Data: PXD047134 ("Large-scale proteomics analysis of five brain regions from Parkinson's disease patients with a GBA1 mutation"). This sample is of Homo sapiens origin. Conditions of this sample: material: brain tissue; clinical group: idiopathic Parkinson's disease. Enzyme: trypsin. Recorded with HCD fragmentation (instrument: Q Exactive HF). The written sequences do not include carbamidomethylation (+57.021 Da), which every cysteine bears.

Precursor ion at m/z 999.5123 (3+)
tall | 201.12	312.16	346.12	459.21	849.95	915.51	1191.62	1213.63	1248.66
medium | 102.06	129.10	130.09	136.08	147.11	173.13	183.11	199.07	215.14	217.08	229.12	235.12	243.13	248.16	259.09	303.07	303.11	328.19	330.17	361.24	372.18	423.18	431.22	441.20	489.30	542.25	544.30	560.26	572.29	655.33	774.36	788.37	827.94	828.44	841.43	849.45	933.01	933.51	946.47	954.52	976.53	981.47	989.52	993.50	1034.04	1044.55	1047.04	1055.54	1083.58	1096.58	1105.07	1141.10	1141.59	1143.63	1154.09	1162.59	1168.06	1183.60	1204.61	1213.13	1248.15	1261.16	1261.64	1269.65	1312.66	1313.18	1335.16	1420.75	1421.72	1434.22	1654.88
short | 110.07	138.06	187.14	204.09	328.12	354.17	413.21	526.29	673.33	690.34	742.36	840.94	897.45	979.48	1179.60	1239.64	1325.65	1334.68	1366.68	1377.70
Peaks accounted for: [(102.06, "immonium E"), (110.07, "immonium H"), (129.10, "y1-H2O+"), (130.09, "y1-NH3+"), (136.08, "immonium Y"), (147.11, "y1+"), (173.13, "a2+"), (183.11, "b2-H2O+"), (187.14, "internal-LT-CO"), (199.07, "internal-SE-H2O"), (201.12, "b2+"), (215.14, "internal-LT"), (217.08, "internal-SE"), (229.12, "internal-VE"), (235.12, "internal-PH"), (243.13, "internal-EL"), (248.16, "y2+"), (259.09, "internal-EE"), (312.16, "b3-H2O+"), (328.12, "internal-SEE-H2O"), (330.17, "b3+"), (346.12, "internal-SEE"), (354.17, "internal-EEL-H2O"), (361.24, "y3+"), (372.18, "internal-EEL"), (413.21, "internal-DSPL"), (431.22, "a4+"), (441.20, "b4-H2O+"), (459.21, "b4+"), (489.30, "y5+"), (544.30, "a5+"), (572.29, "b5+"), (655.33, "b6-H2O+"), (788.37, "b7+"), (840.94, "y15-NH3++"), (849.45, "y15++"), (849.95, "y15++ iso1"), (915.51, "y9+"), (954.52, "y17++"), (989.52, "y18-NH3++"), (993.50, "p-H2O+++"), (1044.55, "y10+"), (1047.04, "y19-NH3++"), (1055.54, "y19++"), (1096.58, "y20-NH3++"), (1105.07, "y20++"), (1143.63, "y11+"), (1154.09, "y21-NH3++"), (1162.59, "y21++"), (1204.61, "y22-NH3++"), (1213.13, "y22++"), (1213.63, "y22++ iso1"), (1261.16, "y23-NH3++"), (1269.65, "y23++"), (1325.65, "y24-NH3++"), (1366.68, "b25-NH3++")]
Top hit: ISEELTDVDSPLPHYR[Deamidated]VEPSLEGALTK
Probability: 90%
Modified residues: citrullination on R16; Elemental formula: C132H210N32O47; Calculated monoisotopic mass: 2995.5026 Da; Error: +4.2 ppm; Matched intensity: 64%; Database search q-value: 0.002; Source protein: Ermin (ERMN, Q8TAM6); Position in protein: 29-55; Measured neutral mass: 2995.515 Da; Residues the ladder does not order: I1-S2, D9-S10, P11-L12, P13-R16, P19-E22, G23-A24